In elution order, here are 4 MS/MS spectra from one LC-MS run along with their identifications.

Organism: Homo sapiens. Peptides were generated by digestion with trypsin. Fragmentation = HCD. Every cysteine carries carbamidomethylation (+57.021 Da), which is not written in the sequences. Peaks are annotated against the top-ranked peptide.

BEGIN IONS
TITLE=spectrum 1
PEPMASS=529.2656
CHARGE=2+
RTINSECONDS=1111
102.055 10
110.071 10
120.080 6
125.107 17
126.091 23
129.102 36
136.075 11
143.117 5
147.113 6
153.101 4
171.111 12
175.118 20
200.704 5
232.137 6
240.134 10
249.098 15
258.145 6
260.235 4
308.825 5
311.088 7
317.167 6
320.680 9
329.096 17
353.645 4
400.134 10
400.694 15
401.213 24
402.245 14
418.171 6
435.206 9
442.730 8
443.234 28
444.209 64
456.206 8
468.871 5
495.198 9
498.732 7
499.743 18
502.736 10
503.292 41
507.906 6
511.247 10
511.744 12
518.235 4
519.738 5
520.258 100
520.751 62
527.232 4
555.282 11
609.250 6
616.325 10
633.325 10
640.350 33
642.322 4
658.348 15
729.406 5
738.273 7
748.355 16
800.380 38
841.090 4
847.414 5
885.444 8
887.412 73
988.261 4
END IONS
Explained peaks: 520.258 (precursor-H2O^2+), 887.412 (y8), 444.209 (y8^2+), 520.751 (precursor-NH3^2+), 503.292 (y5), 800.380 (y7), 640.350 (y6), 175.118 (y1), 400.694 (y7^2+), 402.245 (y4), 171.111 (b1), 240.134 (b2-H2O), 110.071 (Imm-H), 320.680 (y6^2+), 435.206 (y8-H2O^2+), 258.145 (b2), 418.171 (b3), 232.137 (y2), 143.117 (a1)
Top candidate: (ac)-KSCHTAVGR (very strong)
Chemical formula: C42H72N16O14S; Intensity explained: 54%; Source protein: Serotransferrin (TF, P02787); Order not shown by the fragments: A6-V7

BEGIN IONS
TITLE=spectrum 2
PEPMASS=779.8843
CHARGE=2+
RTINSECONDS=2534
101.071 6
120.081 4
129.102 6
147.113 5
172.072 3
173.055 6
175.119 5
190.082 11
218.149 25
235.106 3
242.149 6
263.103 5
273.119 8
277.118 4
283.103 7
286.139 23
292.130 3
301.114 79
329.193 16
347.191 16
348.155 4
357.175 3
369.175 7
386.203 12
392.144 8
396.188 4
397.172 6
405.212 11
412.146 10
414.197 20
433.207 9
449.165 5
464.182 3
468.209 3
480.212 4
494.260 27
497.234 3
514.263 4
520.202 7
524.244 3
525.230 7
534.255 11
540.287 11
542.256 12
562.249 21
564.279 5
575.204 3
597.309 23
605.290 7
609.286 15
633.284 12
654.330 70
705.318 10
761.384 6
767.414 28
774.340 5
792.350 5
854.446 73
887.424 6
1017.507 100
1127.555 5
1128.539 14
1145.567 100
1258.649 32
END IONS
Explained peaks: 1017.507 (y10), 1145.567 (y11), 301.114 (b3), 854.446 (y9), 654.330 (y7), 1258.649 (y12), 767.414 (y8), 597.309 (y6), 414.197 (b4), 329.193 (y3), 1128.539 (y11-NH3), 386.203 (a4), 542.256 (b5), 405.212 (internal IQY), 540.287 (y5), 705.318 (b6), 273.119 (a3), 283.103 (b3-H2O), 525.230 (b5-NH3), 242.149 (internal QI), 397.172 (b4-NH3), 173.055 (b2), 887.424 (b8-H2O), 101.071 (Imm-Q), 1127.555 (y11-H2O), 175.119 (y1), 774.340 (b7-H2O), 792.350 (b7), 564.279 (y11-H2O^2+), 514.263 (a5), 396.188 (b4-H2O), 524.244 (b5-H2O), 292.130 (internal QY)
Top candidate: N(deam)GQIQYSIGGPNPGR (very strong)
Chemical formula: C66H103N21O23; Intensity explained: 72%; Source protein: NHL repeat-containing protein 2 (NHLRC2, Q8NBF2); Order not shown by the fragments: N1-G2, P11-N12, P13-G14

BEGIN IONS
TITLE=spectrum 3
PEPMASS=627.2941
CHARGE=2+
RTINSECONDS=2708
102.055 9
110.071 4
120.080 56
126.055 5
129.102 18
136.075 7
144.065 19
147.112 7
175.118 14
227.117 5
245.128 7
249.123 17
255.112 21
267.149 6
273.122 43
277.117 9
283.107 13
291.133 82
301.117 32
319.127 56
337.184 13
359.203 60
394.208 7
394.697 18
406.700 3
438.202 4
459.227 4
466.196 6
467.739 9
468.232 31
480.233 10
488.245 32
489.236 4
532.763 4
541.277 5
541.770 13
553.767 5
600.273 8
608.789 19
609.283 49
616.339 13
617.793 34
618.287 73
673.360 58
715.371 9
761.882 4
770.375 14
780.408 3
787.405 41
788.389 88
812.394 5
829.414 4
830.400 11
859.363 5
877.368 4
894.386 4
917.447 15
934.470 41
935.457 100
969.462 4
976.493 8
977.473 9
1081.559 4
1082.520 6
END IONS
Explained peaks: 618.287 (precursor-H2O^2+), 359.203 (y3), 673.360 (y6), 120.080 (Imm-F), 787.405 (y7), 934.470 (y8), 488.245 (y4), 917.447 (y8-NH3), 175.118 (y1), 770.375 (y7-NH3), 337.184 (y6^2+), 616.339 (y5), 467.739 (y8^2+), 102.055 (Imm-E), 394.208 (y7^2+), 541.277 (y9^2+), 532.763 (y9-NH3^2+), 459.227 (y8-NH3^2+)
Top candidate: (carb)-EFFNGKEPSR (strong)
Chemical formula: C55H80N16O18; Intensity explained: 36%; Source protein: Endoplasmic reticulum chaperone BiP (HSPA5, P11021); Order not shown by the fragments: P8-S9

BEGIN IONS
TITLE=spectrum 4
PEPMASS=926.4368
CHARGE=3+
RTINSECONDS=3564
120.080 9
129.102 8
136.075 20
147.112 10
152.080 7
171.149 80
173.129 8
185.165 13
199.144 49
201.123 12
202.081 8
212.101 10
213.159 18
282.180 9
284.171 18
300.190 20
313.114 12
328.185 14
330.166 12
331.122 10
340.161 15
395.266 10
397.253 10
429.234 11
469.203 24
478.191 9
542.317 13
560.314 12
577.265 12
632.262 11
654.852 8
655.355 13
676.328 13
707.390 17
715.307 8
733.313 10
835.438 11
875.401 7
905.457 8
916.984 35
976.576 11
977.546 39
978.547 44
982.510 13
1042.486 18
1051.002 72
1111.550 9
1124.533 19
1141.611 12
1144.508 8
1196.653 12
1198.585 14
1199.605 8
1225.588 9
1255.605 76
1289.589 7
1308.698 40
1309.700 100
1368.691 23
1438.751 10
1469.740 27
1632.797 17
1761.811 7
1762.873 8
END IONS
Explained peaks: 171.149 (a2), 1255.605 (y10), 1051.002 (y17^2+), 199.144 (b2), 1469.740 (y12), 469.203 (internal PNQE), 1368.691 (y11), 136.075 (Imm-Y), 300.190 (a3), 1124.533 (y18^2+), 284.171 (y2), 1042.486 (y17-NH3^2+), 1632.797 (y13), 707.390 (y5), 340.161 (internal PNQ), 328.185 (b3), 1198.585 (y9), 676.328 (b6), 982.510 (y7), 313.114 (internal ESN-H2O), 560.314 (y4), 632.262 (internal PNQEY), 835.438 (y6), 331.122 (internal ESN), 147.112 (y1), 733.313 (internal PNQEYT), 397.253 (y3), 212.101 (internal PN), 120.080 (Imm-F), 478.191 (internal ESNF), 1111.550 (y8), 129.102 (y1-H2O), 1144.508 (b10), 202.081 (internal SN), 1289.589 (y21^2+)
Top candidate: VVESNFPNQEYTLGSEFQFYLHK as its M+1 isotope (strong)
Chemical formula: C129H182N30O39; Intensity explained: 58%; Source protein: Carbonic anhydrase 6 (CA6, P23280); Order not shown by the fragments: S4-N5, P7-E10